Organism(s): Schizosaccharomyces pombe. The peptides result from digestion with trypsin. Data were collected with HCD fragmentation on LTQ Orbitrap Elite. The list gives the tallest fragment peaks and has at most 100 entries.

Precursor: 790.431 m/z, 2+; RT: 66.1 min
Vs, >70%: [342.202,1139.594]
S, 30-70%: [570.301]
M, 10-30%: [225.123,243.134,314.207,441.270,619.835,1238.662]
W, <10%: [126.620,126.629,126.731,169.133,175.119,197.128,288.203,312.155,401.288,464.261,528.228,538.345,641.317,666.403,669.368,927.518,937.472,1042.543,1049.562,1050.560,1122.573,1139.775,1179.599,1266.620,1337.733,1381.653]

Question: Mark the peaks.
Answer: {"y1": 175.119, "y2": 288.203, "y3": 401.288, "y4": 538.345, "y5": 666.403, "y7": 927.518, "y7 2+": 464.261, "y8": 1042.543, "y9": 1139.594, "y9 2+": 570.301, "y10": 1238.662, "y10 2+": 619.835, "y11": 1337.733, "y11 2+": 669.368, "b2": 243.134, "b3": 342.202, "b4": 441.270, "y9-NH3": 1122.573, "b2-H2O": 225.123, "a3": 314.207, "VP-CO internal": 169.133, "VP internal": 197.128, "VPD internal": 312.155}

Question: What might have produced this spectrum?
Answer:
1. (ac)-SLVVPDNFQHILR | confident, 99%